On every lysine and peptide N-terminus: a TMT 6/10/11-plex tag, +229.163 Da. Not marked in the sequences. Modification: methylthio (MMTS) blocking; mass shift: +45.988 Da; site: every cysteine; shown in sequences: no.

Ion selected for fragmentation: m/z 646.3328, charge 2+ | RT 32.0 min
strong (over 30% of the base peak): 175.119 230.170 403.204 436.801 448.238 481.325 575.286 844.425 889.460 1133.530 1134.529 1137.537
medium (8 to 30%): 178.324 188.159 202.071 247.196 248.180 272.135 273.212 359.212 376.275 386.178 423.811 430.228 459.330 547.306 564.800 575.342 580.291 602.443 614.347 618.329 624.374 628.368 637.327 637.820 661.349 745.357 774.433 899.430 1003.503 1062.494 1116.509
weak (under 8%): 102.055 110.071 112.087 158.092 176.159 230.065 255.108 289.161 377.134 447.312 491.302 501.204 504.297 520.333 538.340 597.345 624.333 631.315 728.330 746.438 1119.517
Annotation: y1+ +R at 175.12; y2+ +N at 289.16; y3+ +N at 403.20; y5+ +LD at 631.32; y6+ +N at 745.36; y7+ +V at 844.43; b1+ +W[+31.9898] at 448.24; b2+ +V at 547.31; b3+ +N at 661.35; b4+ +L at 774.43; b5+ +D at 889.46; b6+ +N at 1003.50; y1-NH3+ at 158.09; y2-NH3+ at 272.14; y3-NH3+ at 386.18; y4-NH3+ at 501.20; y6-NH3+ at 728.33; a4+ at 746.44; precursor-H2O++ at 637.33; precursor-NH3++ at 637.82; immonium R-NH3 at 112.09; cleaved tag at 230.17
Match: W[+31.9898]VNLDNNR, 90%
Molecular formula: C52[13C]4H87N16[15N]O18
Precursor mass error: -0.7 ppm
Matched intensity: 45%
Protein's organism: Mus musculus
Observed mass: 1290.651 Da

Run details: This one is from Mus musculus. Conditions of this sample: strain: C57BL/6J; material: quadriceps muscle; extract: TiO2 phosphopeptide enrichment (acetyl-lysine flow-through); sex: female; mixed groups: young, aged, aged + Corylin, pooled reference. The protein sample was treated with trypsin for digestion. Acquired on Orbitrap Fusion Lumos.